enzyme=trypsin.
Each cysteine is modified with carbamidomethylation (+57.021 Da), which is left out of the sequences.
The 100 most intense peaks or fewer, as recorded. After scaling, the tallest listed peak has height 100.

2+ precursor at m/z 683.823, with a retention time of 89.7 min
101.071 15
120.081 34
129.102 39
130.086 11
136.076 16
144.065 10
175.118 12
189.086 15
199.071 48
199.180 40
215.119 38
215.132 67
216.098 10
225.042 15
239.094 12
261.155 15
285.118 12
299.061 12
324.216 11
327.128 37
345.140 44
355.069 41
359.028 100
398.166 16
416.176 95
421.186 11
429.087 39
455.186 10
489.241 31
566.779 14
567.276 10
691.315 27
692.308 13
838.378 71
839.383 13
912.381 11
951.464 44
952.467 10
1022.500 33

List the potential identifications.
* DTQAIFW(ox)NNNK - 0.90

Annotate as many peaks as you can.
immonium Q 101.071
immonium F 120.081
y1-H2O 129.102
y1-NH3 130.086
a2 189.086
b2-H2O 199.071
y2 261.155
b3-H2O 327.128
b3 345.140
b4-H2O 398.166
b4 416.176
y4 489.241
y5 691.315
y6 838.378
y6 M+1 839.383
y7 951.464
y7 M+1 952.467
y8 1022.500

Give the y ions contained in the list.
y2, y4, y5, y6, y7 and y8.

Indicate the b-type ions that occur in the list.
b3 and b4.

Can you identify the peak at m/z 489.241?
At m/z 489.241: y4, corresponding to the last 4 residues (NNNK), charge 1+.

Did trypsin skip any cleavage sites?
None.